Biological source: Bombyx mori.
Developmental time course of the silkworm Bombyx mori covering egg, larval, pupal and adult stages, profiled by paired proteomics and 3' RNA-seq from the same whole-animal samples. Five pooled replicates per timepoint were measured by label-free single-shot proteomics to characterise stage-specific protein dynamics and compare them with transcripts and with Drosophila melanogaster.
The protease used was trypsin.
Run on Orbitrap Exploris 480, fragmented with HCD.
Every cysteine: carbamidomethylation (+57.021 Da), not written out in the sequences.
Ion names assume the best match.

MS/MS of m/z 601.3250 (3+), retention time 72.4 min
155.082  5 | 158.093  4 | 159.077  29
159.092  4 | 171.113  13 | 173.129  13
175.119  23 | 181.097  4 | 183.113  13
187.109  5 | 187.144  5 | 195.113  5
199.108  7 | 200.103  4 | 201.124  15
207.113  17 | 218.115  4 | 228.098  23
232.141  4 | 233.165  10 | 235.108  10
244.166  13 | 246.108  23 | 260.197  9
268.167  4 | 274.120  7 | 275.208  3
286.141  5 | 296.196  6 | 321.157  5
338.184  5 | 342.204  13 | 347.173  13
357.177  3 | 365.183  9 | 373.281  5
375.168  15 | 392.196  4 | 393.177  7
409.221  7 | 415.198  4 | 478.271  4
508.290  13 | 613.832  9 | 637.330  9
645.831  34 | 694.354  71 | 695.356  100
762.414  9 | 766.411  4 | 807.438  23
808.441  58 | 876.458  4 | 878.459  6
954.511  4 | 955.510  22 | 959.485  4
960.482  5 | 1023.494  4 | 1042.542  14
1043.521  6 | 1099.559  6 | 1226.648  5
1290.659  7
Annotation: [(275.208, "y2 +KK"), (762.414, "y6"), (876.458, "y7 +N"), (1023.494, "y8 +M(ox)"), (1290.659, "y11 +PGI"), (645.831, "y11++"), (201.124, "b2 +VT"), (1226.648, "y11-CH4SO"), (613.832, "y11-CH4SO++"), (183.113, "b2-H2O"), (296.196, "b3-H2O"), (173.129, "a2")]
Proposed peptide: VTIPTPGIM(ox)NPNEFKK [0.90]
Chemical formula: C81H132N20O24S | Calculated monoisotopic mass: 1800.9444 Da | Intensity explained: 15% | Source protein: Farnesoic acid O-methyl transferase domain-containing protein (A0A8R2ALF6) | Precursor neutral mass: 1800.953 Da
Likely also present: TGSFIGEVAYR, 2+, precursor 600.31. Ions: b2 159.077, y1 175.119, b3 246.108, y2 338.184, b4 393.177, y3 409.221, y4 508.290, y5 637.330, y6 694.354, y7 807.438, y8 954.511